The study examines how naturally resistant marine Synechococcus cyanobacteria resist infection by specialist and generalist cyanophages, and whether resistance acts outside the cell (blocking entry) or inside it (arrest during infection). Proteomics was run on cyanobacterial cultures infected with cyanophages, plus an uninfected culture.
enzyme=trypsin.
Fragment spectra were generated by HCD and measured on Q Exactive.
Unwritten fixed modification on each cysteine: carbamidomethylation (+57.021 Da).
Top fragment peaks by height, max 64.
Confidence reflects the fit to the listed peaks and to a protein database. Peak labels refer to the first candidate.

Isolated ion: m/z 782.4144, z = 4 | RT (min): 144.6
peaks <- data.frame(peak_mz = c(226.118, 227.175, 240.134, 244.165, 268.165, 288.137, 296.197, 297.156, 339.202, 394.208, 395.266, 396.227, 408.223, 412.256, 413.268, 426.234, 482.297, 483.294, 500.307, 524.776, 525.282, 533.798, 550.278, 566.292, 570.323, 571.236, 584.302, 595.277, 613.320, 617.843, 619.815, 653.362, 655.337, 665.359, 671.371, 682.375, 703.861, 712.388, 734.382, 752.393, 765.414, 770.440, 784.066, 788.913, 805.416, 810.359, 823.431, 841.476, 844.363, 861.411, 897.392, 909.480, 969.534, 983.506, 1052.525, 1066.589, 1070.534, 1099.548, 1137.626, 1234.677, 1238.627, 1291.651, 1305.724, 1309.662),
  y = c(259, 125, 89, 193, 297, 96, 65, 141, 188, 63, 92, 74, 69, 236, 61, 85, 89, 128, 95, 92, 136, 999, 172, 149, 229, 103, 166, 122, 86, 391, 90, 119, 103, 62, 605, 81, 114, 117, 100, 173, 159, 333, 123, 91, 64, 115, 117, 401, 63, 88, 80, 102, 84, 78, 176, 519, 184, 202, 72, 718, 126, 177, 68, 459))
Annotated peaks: 244.17 is y2 +PK; 412.26 is y4 +PA; 483.29 is y5 +A; 570.32 is y6 +S; 671.37 is y7 +T; 770.44 is y8 +V; 841.48 is y9 +A; 969.53 is y10 +Q; 1066.59 is y11 +P; 533.80 is y11++; 1137.63 is y12 +A; 1234.68 is y13 +P; 617.84 is y13++; 1305.72 is y14 +A; 653.36 is y14++; 227.18 is b2 +IL; 500.31 is b5 +SVS; 983.51 is b10; 1070.53 is b11 +S; 1238.63 is b13 +PA; 1309.66 is b14 +A; 525.28 is y11-NH3++; 296.20 is b3-H2O; 395.27 is b4-H2O; 482.30 is b5-H2O; 1052.53 is b11-H2O; 1291.65 is b14-H2O; 226.12 is PQ internal; 240.13 is PAA internal; 268.17 is APV internal; 297.16 is APQ internal; 339.20 is AAPV internal; 394.21 is PAPQ internal; 396.23 is PQAV internal; 426.23 is PVAAS internal; 571.24 is PAGEES internal; 584.30 is PQAVTS internal
Peptide: ILSVSPAGEESPAAPVAASSAPAPQAVTSAPAPK (confidence 0.99)
Modifications: none
Calculated monoisotopic mass: 3125.6245 Da
Error: +1.3 ppm
Share of listed intensity explained: 74%
Residues the ladder does not order: S3-S5, P6-E10, P12-A13, P15-S20, P31-A32, P33-K34